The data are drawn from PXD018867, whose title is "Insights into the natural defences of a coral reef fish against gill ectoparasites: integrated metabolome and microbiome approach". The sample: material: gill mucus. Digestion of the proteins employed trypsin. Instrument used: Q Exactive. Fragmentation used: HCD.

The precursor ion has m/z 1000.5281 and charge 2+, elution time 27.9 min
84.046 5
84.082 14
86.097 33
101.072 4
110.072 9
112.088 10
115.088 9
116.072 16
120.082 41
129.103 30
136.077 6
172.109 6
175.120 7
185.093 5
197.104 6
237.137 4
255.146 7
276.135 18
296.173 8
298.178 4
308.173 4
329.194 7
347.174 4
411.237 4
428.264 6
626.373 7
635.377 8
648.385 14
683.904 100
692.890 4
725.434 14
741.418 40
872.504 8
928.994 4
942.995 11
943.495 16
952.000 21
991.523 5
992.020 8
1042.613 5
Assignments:
ion	m/z
y1	116.072
y3	329.194
y4	428.264
y7	725.434
y8	872.504
y10	1042.613
y12 2+	648.385
y13 2+	683.904
y14 2+	741.418
b3	276.135
b4	347.174
b19 2+	942.995
y2-NH3	255.146
y4-NH3	411.237
a2	101.072
precursor-H2O 2+	991.523
precursor-NH3 2+	992.020
int(PS)	185.093
int(PSI)	298.178
L/I immonium	86.097
R-NH3 immonium	112.088
F immonium	120.082
b19 2+ iso1	943.495
Peptide call: AGFAGDDAPRAVFPSIVGRP
Chance of being right: 99%
Calculated monoisotopic mass: 1999.0276 Da; Order taken from the database: A1-F3, G5-D6, P9-R10, A11-V12, P14-I16, G18-R19